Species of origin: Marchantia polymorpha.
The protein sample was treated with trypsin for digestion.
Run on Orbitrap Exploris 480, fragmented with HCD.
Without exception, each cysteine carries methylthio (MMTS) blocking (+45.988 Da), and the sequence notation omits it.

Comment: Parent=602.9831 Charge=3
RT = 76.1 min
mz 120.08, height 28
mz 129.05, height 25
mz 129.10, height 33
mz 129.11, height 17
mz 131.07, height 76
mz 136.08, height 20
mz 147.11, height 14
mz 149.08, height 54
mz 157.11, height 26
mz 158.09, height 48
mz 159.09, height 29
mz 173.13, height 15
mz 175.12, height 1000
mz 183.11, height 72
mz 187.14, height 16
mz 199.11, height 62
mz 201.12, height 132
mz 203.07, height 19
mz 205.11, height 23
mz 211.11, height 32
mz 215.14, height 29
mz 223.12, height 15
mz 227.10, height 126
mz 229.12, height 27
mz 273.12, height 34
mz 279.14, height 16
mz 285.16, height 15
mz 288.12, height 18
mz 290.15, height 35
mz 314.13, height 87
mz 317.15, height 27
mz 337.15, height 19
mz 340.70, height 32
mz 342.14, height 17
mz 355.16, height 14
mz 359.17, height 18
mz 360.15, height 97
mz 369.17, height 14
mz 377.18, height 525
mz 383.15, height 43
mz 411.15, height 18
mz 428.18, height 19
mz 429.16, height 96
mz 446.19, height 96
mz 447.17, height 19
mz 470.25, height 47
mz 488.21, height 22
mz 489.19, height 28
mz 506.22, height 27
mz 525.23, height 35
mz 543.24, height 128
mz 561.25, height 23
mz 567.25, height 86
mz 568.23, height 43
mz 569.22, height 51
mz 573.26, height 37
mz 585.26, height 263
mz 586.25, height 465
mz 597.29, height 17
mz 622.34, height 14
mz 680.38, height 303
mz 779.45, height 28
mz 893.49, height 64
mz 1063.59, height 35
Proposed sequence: EVGDLTEGLNVPISHAR
Estimated probability: 90%
Modified residues: none
Molecular formula: C77H127N23O27
Explained intensity: 38%
Cleavages seen: 7 of 16
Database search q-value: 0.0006
Measured neutral mass: 1805.927 Da
Stretches of unproven order: E1-V2, G3-E7, G8-L9, P12-I13, S14-A16
What each peak is: imm(R) at 129.11, y1-H2O at 157.11, y1-NH3 at 158.09, y1 at 175.12, a2 at 201.12, b2-H2O at 211.11, b2 at 229.12, int(GLN) at 285.16, int(TEG) at 288.12, y6(2+) at 340.70, b4-H2O at 383.15, y4 at 470.25, b6-H2O at 597.29, y6 at 680.38, y7 at 779.45, y8 at 893.49, y10 at 1063.59